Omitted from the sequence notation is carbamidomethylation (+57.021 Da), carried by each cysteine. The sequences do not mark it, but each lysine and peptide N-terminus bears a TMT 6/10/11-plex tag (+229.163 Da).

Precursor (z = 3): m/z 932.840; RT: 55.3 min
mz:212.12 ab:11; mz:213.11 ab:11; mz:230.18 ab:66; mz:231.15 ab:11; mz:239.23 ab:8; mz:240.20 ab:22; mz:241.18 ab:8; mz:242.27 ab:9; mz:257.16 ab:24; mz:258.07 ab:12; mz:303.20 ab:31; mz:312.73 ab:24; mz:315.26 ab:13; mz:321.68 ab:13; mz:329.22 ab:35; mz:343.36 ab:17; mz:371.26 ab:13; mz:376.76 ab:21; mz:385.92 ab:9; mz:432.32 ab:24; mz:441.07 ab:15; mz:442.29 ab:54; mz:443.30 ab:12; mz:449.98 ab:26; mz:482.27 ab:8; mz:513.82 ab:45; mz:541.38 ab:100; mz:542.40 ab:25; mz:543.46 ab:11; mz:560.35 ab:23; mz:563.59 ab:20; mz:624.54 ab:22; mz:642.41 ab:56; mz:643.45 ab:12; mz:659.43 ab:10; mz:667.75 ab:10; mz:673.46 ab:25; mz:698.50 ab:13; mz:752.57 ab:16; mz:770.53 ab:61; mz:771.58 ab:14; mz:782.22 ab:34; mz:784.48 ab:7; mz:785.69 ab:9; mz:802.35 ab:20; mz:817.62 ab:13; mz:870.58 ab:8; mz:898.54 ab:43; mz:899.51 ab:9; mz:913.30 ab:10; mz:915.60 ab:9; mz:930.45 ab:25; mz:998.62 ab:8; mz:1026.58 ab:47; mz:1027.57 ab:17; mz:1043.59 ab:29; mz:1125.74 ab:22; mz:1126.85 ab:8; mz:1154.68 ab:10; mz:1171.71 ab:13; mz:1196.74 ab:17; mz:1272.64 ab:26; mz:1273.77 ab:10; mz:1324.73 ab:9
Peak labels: y2 at 303.20, b1 at 329.22, y3 at 432.32, b2 at 442.29, b2 M+1 at 443.30, b7 2+ at 513.82, b3 at 541.38, b3 M+1 at 542.40, y4 at 560.35, b4 at 642.41, b4 M+1 at 643.45, y5 at 673.46, b11 2+ at 698.50, b5-H2O at 752.57, b5 at 770.53, b5 M+1 at 771.58, y6-H2O at 784.48, y6 at 802.35, a6 at 870.58, b6 at 898.54, b6 M+1 at 899.51, y7 at 930.45, b7 at 1026.58, b7 M+1 at 1027.57, y8 at 1043.59, b8 at 1125.74, b8 M+1 at 1126.85, y9 at 1171.71, b9 at 1196.74, y10 at 1272.64, y10 M+1 at 1273.77, b10 at 1324.73
Assignment: VLVTQQQVAQAETQLQELQEQR (confidence 99%)
PTMs: only the fixed ones; Elemental formula: C116[13C]4H203N34[15N]O41; Monoisotopic mass: 2795.4980 Da; Intensity explained: 63%; Bonds covered: 20 of 21; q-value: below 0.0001; Protein: E3 ubiquitin-protein ligase TRIM65 (Trim65, Q8BFW4); Location: 147-168; Organism: Mus musculus

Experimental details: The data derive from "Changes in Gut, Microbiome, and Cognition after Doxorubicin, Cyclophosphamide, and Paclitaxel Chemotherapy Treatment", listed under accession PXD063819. Origin (species): Mus musculus. Cleaved with trypsin. Acquired on Orbitrap Eclipse. Fragment tolerance: 0.5 m/z.